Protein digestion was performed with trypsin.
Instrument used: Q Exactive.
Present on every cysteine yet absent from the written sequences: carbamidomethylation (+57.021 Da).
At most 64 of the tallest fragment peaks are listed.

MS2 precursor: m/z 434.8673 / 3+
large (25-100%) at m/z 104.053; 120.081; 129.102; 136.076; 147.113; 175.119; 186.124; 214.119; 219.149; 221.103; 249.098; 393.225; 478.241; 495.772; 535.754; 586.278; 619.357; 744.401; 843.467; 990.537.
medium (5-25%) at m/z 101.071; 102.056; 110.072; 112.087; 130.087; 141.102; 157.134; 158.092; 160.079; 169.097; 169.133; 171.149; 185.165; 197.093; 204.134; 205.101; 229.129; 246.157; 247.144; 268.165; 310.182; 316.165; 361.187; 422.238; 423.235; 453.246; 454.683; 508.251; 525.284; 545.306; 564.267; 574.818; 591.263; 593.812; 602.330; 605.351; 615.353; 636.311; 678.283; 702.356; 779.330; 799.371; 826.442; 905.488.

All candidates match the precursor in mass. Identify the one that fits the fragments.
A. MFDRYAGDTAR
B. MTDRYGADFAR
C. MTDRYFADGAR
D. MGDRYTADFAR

It's B: MTDRYGADFAR. Ion matches (b and y): 3 for A, 9 for B, 7 for C and 5 for D.

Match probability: 0.99
Interpreted peaks:
  104.053 imm. M
  112.087 imm. R-NH3
  120.081 imm. F
  136.076 imm. Y
  158.092 y1-NH3
  175.119 y1
  205.101 a2
  229.129 y2-NH3
  246.157 y2
  393.225 y3
  478.241 y8^2
  508.251 y4
  535.754 y9^2
  586.278 y10^2
  636.311 y6
  799.371 y7